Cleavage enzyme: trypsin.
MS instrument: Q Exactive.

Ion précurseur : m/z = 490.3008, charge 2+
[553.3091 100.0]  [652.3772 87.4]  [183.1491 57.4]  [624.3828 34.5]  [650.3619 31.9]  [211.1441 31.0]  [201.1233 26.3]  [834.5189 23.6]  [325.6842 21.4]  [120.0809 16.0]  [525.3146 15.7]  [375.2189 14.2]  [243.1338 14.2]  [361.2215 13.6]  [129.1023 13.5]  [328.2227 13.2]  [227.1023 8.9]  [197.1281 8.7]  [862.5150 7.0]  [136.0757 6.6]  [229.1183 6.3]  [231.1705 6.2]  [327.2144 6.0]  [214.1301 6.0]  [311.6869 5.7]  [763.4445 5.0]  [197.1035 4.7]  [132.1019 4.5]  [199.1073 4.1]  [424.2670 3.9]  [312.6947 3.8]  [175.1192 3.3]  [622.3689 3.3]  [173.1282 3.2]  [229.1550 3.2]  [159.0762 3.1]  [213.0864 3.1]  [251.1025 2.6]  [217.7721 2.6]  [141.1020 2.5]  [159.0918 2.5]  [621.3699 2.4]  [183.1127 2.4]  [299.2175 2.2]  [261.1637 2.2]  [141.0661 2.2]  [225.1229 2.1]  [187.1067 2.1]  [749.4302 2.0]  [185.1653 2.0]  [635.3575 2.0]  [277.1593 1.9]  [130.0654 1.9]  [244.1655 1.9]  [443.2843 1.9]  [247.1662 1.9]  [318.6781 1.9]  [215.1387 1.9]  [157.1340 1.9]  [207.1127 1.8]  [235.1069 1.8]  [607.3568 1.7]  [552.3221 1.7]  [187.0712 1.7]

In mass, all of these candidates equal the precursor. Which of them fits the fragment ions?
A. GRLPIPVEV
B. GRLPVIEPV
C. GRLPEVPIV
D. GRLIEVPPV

C (GRLPEVPIV). A count of matched b and y ions gives 4 for A, 5 for B, 11 for C and 4 for D.

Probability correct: 99%
Assignments:
* 553.3091 = b5
* 652.3772 = b6
* 624.3828 = a6
* 834.5189 = a8
* 525.3146 = a5
* 375.2189 = b7²⁺
* 328.2227 = y3
* 862.5150 = b8
* 231.1705 = y2
* 327.2144 = b3
* 214.1301 = b2
* 197.1035 = b2-NH3
* 424.2670 = b4
* 299.2175 = a3
* 749.4302 = b7
* 635.3575 = b6-NH3
* 277.1593 = b5²⁺